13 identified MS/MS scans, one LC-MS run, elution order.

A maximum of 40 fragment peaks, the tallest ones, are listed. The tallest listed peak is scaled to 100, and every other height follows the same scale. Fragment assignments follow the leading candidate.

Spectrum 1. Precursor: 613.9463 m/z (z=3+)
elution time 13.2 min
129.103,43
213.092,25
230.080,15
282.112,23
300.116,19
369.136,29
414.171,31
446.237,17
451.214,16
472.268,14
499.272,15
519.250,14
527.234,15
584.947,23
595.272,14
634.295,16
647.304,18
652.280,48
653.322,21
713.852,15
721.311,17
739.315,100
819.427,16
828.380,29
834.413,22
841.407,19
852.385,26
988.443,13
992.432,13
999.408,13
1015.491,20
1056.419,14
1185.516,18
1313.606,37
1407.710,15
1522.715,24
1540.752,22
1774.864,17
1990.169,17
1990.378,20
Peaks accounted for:
| m/z | ion |
|---|---|
| 652.280 | y6 |
| 739.315 | y7 +S |
| 852.385 | y8 +I |
| 1313.606 | y12 |
| 713.852 | y13²⁺ +I |
| 828.380 | y15²⁺ +DN |
| 300.116 | b3 +SPD |
| 841.407 | b8 |
| 988.443 | b9 +M[+15.9949] |
| 721.311 | y7-H2O |
| 1522.715 | y14-H2O |
| 282.112 | b3-H2O |
| 230.080 | int. DN |
Match: SPDNIEKGM[+15.9949]ISSSKTDD
How sure: 0.99

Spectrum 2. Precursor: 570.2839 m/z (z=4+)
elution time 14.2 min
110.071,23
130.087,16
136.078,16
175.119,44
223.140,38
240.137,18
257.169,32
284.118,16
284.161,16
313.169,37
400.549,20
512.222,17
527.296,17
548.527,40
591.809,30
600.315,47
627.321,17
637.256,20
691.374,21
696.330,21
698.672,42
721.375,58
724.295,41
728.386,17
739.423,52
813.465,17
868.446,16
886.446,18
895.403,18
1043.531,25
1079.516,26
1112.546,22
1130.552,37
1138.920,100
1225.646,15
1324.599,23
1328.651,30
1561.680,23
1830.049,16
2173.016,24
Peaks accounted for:
| m/z | ion |
|---|---|
| 175.119 | y1 +R |
| 600.315 | y10²⁺ |
| 400.549 | y10³⁺ |
| 1328.651 | y11 +E |
| 721.375 | y12²⁺ +L |
| 698.672 | y18³⁺ |
| 548.527 | y19⁴⁺ +P |
| 724.295 | b7 |
| 1079.516 | b10 +LLE |
| 591.809 | y10-NH3²⁺ |
| 637.256 | int. PGESEH |
| 110.071 | Imm-H |
Match: SPGESEHLLEPAEAERSQRR
How sure: 0.90

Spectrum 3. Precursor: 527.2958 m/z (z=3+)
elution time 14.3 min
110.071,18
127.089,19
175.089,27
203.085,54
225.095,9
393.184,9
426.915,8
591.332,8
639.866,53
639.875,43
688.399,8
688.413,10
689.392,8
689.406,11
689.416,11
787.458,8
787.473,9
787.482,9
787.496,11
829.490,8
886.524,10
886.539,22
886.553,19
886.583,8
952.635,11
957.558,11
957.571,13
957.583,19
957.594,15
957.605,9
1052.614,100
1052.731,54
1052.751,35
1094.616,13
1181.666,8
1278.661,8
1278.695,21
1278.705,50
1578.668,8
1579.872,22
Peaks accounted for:
| m/z | ion |
|---|---|
| 688.413 | y7 |
| 787.482 | y8 +V |
| 886.553 | y9 +V |
| 957.583 | y10 +A |
| 1181.666 | y12 +SH |
| 591.332 | y12²⁺ |
| 1278.705 | y13 +P |
| 639.866 | y13²⁺ |
| 426.915 | y13³⁺ |
| 689.406 | y14²⁺ +V |
| 203.085 | b2 +AM |
| 175.089 | a2 |
| 1579.872 | precursor |
| 110.071 | Imm-H |
Match: AMVPSHAVVARTVGGK
How sure: 0.90

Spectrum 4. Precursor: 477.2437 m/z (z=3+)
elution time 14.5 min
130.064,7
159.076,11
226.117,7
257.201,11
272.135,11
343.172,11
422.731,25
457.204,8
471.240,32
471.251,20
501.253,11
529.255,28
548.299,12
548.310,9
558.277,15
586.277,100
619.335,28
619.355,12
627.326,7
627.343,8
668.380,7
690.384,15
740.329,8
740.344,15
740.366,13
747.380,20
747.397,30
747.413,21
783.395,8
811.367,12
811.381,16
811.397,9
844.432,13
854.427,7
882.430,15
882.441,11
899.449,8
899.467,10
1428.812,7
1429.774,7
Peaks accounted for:
| m/z | ion |
|---|---|
| 548.299 | y6 |
| 619.335 | y7 +A |
| 690.384 | y8 +A |
| 747.397 | y9 +G |
| 422.731 | y10²⁺ +P |
| 272.135 | b2 +RD |
| 343.172 | b3 +A |
| 529.255 | b4 +W |
| 586.277 | b5 +G |
| 740.344 | b7 +PG |
| 811.381 | b8 +A |
| 882.430 | b9 +A |
| 627.326 | b13²⁺ |
| 159.076 | y2-H2O |
| 501.253 | a4 |
| 558.277 | a5 |
| 854.427 | a9 |
| 471.240 | precursor-H2O³⁺ |
| 226.117 | int. PGA |
Match: RDAWGPGAAKSGVGT
How sure: 0.99

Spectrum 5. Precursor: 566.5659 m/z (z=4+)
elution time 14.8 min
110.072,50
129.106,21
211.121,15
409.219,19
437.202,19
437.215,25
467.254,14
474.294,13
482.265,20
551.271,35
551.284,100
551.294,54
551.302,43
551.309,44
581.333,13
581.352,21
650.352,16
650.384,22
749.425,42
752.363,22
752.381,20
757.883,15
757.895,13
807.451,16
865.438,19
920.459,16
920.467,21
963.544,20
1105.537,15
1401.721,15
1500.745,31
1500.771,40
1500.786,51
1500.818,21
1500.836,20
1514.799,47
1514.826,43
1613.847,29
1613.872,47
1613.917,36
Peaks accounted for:
| m/z | ion |
|---|---|
| 551.294 | y5 |
| 650.352 | y6 +V |
| 1514.799 | y14 |
| 757.895 | y14²⁺ |
| 581.333 | b7 |
| 749.425 | b9 +PA |
| 467.254 | b11²⁺ +PS |
| 1500.786 | b16 |
| 1613.872 | b17 +L |
| 807.451 | b17²⁺ |
| 437.215 | int. PTTH |
| 110.072 | Imm-H |
Match: VPAKGGAPAPSRGPQELVPTTHP-[-0.9840]
How sure: 0.90

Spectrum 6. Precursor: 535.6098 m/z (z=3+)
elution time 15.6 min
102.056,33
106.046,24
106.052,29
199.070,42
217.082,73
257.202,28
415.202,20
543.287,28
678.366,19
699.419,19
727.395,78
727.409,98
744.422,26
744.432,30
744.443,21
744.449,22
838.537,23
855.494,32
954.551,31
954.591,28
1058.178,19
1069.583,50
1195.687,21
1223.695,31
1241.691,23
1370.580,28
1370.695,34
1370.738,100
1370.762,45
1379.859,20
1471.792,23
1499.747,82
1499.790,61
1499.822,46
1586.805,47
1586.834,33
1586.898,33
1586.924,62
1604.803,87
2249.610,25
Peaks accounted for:
| m/z | ion |
|---|---|
| 543.287 | b5 |
| 727.409 | b7 +LA |
| 855.494 | b8 +K |
| 954.591 | b9 +V |
| 1069.583 | b10 +D |
| 1241.691 | b12 +AT |
| 1370.738 | b13 +E |
| 1499.790 | b14 +E |
| 217.082 | y2-H2O |
| 1223.695 | b12-H2O |
| 699.419 | a7 |
| 102.056 | Imm-E |
Match: GSEIRLAKVDATEES
How sure: 0.99

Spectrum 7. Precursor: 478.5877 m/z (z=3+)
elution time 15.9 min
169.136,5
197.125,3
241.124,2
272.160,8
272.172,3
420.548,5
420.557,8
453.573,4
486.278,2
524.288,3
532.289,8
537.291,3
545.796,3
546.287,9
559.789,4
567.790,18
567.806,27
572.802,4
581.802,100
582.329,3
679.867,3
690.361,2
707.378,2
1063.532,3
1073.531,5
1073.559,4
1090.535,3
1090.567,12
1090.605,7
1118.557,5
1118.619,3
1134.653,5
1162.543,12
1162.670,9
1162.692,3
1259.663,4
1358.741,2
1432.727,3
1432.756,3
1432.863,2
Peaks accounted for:
| m/z | ion |
|---|---|
| 272.160 | y3 +PVG |
| 486.278 | b4 |
| 690.361 | b6 +FG |
| 546.287 | b10²⁺ |
| 581.802 | b11²⁺ +A |
| 1259.663 | b12 +P |
| 1358.741 | b13 +V |
| 679.867 | b13²⁺ |
| 1073.559 | b10-H2O |
| 537.291 | b10-H2O²⁺ |
| 572.802 | b11-H2O²⁺ |
Match: RELSFGRGSTAPVG
How sure: 0.90

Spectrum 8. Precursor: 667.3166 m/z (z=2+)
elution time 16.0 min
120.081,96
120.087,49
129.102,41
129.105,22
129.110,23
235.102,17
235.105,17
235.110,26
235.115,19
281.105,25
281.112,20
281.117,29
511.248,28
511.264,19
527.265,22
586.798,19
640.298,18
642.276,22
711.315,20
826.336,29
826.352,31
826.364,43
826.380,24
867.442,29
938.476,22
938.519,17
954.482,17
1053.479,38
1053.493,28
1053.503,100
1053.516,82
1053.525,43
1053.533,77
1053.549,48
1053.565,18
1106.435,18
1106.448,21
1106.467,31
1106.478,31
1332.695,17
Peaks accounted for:
| m/z | ion |
|---|---|
| 281.112 | y2 +FD |
| 1106.467 | y11 |
| 867.442 | b9 |
| 938.476 | b10 +A |
| 1053.525 | b11 +D |
| 527.265 | b11²⁺ |
| 511.248 | int. PSPSAA |
| 120.081 | Imm-F |
Match: VKPSPSAAEADFD
How sure: 0.90

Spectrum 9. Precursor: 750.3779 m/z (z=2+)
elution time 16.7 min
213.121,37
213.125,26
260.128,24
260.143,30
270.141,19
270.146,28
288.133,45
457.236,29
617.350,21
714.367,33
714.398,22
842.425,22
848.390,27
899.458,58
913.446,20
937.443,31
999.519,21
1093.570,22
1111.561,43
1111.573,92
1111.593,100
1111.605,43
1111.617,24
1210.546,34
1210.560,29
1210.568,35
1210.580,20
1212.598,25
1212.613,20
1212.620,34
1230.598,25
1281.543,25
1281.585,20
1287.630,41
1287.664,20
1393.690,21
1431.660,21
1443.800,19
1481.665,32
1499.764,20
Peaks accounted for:
| m/z | ion |
|---|---|
| 213.125 | y2 +PP |
| 270.146 | y3 +G |
| 1111.573 | y12 |
| 1212.620 | y13 +T |
| 288.133 | b2 +TW |
| 1230.598 | b12 |
| 1287.630 | b13 +G |
| 1093.570 | y12-H2O |
| 1212.598 | b12-H2O |
| 260.143 | a2 |
Match: TWTPSSGKSAVQGPP
How sure: 0.90

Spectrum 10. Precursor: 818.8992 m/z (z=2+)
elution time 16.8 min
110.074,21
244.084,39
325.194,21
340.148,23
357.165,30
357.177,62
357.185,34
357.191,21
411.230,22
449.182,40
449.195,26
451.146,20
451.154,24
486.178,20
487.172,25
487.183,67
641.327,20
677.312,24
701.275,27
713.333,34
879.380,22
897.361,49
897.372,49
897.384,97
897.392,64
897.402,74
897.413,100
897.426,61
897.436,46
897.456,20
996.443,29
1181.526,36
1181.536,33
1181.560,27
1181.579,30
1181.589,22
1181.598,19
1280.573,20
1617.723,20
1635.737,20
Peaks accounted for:
| m/z | ion |
|---|---|
| 701.275 | y6 |
| 897.402 | y8 +PV |
| 1181.560 | y12 |
| 357.177 | b3 +QDL |
| 641.327 | b7 |
| 879.380 | y8-H2O |
| 340.148 | b3-NH3 |
| 110.074 | Imm-H |
Match: QDLVGGAVPVQSHSEN
How sure: 0.90

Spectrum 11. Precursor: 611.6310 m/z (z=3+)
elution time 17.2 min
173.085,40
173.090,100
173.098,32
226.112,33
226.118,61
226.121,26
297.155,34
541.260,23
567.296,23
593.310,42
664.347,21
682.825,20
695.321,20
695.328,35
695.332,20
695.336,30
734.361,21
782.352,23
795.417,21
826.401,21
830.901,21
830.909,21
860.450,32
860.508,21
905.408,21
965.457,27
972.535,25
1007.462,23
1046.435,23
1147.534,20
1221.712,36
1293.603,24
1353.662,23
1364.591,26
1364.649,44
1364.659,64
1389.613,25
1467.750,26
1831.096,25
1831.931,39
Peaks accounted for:
| m/z | ion |
|---|---|
| 173.090 | y2 +PG |
| 826.401 | y9 |
| 695.336 | b8 |
| 1007.462 | b11 +SPQ |
| 1293.603 | b14 +SAQ |
| 1364.649 | b15 +A |
| 226.118 | y3-H2O |
| 1147.534 | b13-H2O |
| 297.155 | int. QAP |
| 541.260 | int. PGEGIS |
Match: GPSPGEGISPQSAQAPQAPG
How sure: 0.90

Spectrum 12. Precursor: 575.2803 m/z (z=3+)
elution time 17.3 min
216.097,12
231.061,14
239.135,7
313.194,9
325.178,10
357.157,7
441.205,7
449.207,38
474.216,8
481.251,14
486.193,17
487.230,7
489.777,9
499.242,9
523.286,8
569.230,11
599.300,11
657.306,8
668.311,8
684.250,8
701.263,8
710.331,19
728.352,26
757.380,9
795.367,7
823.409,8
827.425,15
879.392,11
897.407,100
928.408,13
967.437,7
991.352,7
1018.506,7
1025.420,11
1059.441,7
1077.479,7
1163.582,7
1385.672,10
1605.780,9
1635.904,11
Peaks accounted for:
| m/z | ion |
|---|---|
| 486.193 | y4 |
| 897.407 | y8 |
| 449.207 | y8²⁺ |
| 216.097 | b2 +SQ |
| 728.352 | b8 |
| 827.425 | b9 +V |
| 684.250 | y6-NH3 |
| 879.392 | y8-H2O |
Match: SQDLVGGAVPVQSHSEN
How sure: 0.90

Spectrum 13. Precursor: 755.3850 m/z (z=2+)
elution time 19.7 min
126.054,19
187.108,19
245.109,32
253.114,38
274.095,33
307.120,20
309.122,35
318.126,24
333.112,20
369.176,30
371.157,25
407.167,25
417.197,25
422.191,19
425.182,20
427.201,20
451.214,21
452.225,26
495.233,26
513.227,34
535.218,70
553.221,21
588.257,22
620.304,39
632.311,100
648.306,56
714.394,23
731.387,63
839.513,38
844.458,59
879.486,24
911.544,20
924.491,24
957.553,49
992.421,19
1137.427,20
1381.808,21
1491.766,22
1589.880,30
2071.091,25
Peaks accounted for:
| m/z | ion |
|---|---|
| 632.311 | y5 |
| 731.387 | y6 +V |
| 844.458 | y7 +I |
| 957.553 | y8 +I |
| 553.221 | b6 |
| 535.218 | b6-H2O |
| 648.306 | b7-H2O |
Match: [-17.0265]-QPEGGTIIVTQNRN
How sure: 0.90

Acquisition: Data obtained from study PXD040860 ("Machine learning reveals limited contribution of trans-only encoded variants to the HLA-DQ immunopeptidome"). Material from Homo sapiens was analysed. No protease step here; the peptides were measured undigested. MS/MS acquired on TripleTOF 5600.